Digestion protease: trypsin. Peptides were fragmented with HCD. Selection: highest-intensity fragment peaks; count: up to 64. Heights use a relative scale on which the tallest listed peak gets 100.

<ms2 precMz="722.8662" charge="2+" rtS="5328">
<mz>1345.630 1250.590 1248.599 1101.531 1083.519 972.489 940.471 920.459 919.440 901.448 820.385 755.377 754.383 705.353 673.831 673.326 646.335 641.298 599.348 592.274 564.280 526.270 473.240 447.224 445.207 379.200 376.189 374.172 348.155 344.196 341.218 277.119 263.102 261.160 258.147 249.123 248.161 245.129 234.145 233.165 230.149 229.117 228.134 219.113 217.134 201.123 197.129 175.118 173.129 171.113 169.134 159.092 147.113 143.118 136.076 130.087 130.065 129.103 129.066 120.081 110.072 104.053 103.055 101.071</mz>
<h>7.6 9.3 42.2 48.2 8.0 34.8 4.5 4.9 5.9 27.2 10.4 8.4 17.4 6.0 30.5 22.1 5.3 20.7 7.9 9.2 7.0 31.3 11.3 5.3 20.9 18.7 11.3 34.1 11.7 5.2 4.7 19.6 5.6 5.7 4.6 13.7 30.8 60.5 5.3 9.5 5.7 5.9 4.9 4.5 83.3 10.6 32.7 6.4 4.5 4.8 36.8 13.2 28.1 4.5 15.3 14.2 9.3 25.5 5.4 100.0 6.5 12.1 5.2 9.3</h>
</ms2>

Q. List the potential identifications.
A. VPFEAFLDFMTK, probability 0.99

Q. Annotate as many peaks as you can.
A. 147.11 [y1], 248.16 [y2], 379.20 [y3], 526.27 [y4], 641.30 [y5], 754.38 [y6], 901.45 [y7], 972.49 [y8], 1101.53 [y9], 1248.60 [y10], 673.33 [y11 2+], 197.13 [b2], 344.20 [b3], 473.24 [b4], 129.10 [y1-H2O], 130.09 [y1-NH3], 230.15 [y2-H2O], 1083.52 [y9-H2O], 169.13 [a2], 201.12 [LD-CO internal], 217.13 [PF-CO internal], 219.11 [AF internal], 229.12 [LD internal], 233.17 [FL-CO internal], 245.13 [PF internal], 249.12 [FE-CO internal], 261.16 [FL internal], 263.10 [DF internal], 277.12 [FE internal], 348.16 [FEA internal], 374.17 [PFE internal], 376.19 [FLD internal], 445.21 [PFEA internal], 447.22 [AFLD internal], 592.27 [PFEAF internal], 104.05 [immonium M], 120.08 [immonium F], 673.83 [y11 2+ isotope]

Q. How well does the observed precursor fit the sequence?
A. Error +4.9 ppm vs. calculated m/z 722.8627.

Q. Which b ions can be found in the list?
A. b2, b3 and b4.